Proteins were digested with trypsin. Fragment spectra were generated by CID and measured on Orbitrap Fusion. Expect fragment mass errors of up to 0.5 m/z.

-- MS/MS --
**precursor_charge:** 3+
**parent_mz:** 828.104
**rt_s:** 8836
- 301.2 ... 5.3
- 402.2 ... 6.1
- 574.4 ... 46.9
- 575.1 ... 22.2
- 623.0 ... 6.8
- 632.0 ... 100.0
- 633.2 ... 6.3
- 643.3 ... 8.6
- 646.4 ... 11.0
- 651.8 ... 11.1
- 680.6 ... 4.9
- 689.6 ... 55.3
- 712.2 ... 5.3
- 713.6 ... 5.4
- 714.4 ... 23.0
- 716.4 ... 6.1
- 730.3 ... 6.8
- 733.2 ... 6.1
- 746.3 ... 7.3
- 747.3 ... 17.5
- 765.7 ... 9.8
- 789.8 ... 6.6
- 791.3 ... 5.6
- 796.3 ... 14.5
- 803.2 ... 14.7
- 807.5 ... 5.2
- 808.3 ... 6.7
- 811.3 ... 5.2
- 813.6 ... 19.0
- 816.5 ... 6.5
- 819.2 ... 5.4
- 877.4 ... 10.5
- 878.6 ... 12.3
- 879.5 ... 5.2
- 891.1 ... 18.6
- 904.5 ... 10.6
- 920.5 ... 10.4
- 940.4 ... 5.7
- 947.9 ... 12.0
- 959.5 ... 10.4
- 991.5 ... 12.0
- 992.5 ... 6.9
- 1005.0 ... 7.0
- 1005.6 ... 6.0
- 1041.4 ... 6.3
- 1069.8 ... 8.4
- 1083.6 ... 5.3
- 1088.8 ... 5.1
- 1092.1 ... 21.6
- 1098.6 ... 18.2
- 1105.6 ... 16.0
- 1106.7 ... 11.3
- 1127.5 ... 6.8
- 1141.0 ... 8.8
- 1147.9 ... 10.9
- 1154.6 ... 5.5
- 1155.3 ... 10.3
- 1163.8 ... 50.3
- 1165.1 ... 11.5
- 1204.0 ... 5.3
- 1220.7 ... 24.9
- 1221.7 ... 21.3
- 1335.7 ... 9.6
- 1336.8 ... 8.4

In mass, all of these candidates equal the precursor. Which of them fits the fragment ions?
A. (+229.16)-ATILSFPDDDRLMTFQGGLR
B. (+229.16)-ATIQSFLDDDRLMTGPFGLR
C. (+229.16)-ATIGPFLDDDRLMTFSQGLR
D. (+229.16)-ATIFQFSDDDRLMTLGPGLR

Pick B, (+229.16)-ATIQSFLDDDRLMTGPFGLR.

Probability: 99%
Assignments: 646.4 y6 | 878.6 y8 +MT | 991.5 y9 +L | 1147.9 y10 +R | 574.4 y10²⁺ | 632.0 y11²⁺ +D | 689.6 y12²⁺ +D | 920.5 y16²⁺ | 1041.4 y18²⁺ +IQ | 301.2 b1 +(+229.16)-A | 402.2 b2 +T | 643.3 b4 +IQ | 1105.6 b8 | 1220.7 b9 +D | 1335.7 b10 +D | 746.3 b11²⁺ +R | 803.2 b12²⁺ +L | 947.9 b15²⁺ +MTG | 1069.8 b17²⁺ +PF | 1154.6 b19²⁺ +GL | 623.0 y11-H2O²⁺ | 747.3 y7 or y13²⁺ | 877.4 b6 or y15²⁺ | 879.5 y8 isotope | 992.5 y9 isotope | 1106.7 b8 isotope | 1221.7 b9 isotope | 1336.8 b10 isotope